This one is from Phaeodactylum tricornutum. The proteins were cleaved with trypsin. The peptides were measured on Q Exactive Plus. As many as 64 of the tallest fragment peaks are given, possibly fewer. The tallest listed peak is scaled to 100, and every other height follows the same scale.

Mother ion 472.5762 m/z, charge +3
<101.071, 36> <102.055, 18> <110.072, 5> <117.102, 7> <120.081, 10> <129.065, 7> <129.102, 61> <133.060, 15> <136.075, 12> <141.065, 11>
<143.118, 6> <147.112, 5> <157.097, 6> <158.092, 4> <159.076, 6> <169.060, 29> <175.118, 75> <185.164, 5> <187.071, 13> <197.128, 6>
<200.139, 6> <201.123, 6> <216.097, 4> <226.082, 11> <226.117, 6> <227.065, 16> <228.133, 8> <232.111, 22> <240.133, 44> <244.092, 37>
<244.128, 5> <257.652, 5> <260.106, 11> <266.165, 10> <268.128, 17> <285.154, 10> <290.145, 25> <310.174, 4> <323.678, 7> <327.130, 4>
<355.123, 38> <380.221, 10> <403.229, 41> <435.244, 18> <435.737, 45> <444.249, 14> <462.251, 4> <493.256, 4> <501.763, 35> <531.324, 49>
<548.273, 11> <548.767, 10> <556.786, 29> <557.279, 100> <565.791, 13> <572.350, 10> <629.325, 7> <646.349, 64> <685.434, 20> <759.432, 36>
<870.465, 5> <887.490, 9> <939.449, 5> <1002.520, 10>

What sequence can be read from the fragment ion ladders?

The precursor's neutral mass is 1414.707 Da, given m/z 472.5762 and charge 3+.

Reading the y ions from the C-terminus, with water plus a proton (19.018) as the start:
y1 175.118: +156.100 = R
y2 290.145: +115.027 = D
y3 403.229: +113.084 = L/I
y4 531.324: +128.095 = K
y5 646.349: +115.025 = D
y6 759.432: +113.083 = L/I
y7 887.490: +128.058 = Q
y8 1002.520: +115.030 = D
From the end of the y ladder to the whole peptide (MH+): 413.19 = a gap that this step does not resolve

What the steps support is [413.19 Da]DQLDKLDR; they leave the rest open. Any L could be I.

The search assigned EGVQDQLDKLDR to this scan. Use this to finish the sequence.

The gap of 413.19 is EGVQ, calculated 413.191.
Whole peptide: calculated 1414.705 Da, measured 1414.707.

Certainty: near certain
Annotated peaks: y9-NH3++ (557.279), y1 (175.118), y5 (646.349), int. GV-CO (129.102), y4 (531.324), y7-NH3++ (435.737), y3 (403.229), int. QD (244.092), y6 (759.432), imm(Q) (101.071), y8++ (501.763), y9-H2O++ (556.786), b2-H2O (169.060), y2 (290.145), a1 (102.055), y7-H2O++ (435.244), b3-H2O (268.128), y7++ (444.249), b2 (187.071), y9++ (565.791), int. GVQ (285.154), y6++ (380.221), y8 (1002.520), y4++ (266.165), y7 (887.490), int. VQ (228.133), y5++ (323.678), y5-NH3 (629.325), int. VQ-CO (200.139), int. GV (157.097), a2 (159.076), y7-NH3 (870.465), y4-NH3++ (257.652), int. DK (244.128), int. QD-CO (216.097), y1-NH3 (158.092)